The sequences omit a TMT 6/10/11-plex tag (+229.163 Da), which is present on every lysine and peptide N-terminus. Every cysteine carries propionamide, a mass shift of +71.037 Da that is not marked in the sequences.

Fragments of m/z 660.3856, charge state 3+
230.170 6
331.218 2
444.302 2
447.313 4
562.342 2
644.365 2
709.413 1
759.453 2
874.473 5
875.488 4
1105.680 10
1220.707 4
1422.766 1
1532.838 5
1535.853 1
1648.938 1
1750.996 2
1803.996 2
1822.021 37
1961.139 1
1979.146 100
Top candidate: TILSDDWKDAK 99%
Mods: only the fixed ones
Theoretical neutral mass: 1978.1344 Da
Precursor mass error: +0.3 ppm
Bonds covered: 7 of 10
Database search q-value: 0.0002
Protein: Contactin-1 (Cntn1, P12960)
Protein positions: 645-655
Precursor neutral mass: 1978.135 Da
Residues the ladder does not order: S4-D5, W7-K8, A10-K11
Fragment matches: whole tag = 230.170, b1 = 331.218, b2 = 444.302, y2 = 447.313, y3 = 562.342, b8++ = 709.413, b5 = 759.453, b6 = 874.473, y5 = 1105.680, y6 = 1220.707, y8 = 1422.766, b9 = 1532.838, y9 = 1535.853, y10 = 1648.938, precursor = 1979.146

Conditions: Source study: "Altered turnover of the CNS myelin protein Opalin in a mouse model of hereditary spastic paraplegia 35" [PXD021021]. Derived from Mus musculus. Experimental condition: material: brain myelin; mixed conditions: wild type and FA2H knockout at 6, 13 and 17 months. The sample was digested using trypsin. For these measurements the instrument was LTQ Orbitrap Velos. Fragment peaks have been charge-reduced to 1+ wherever their charge could be determined.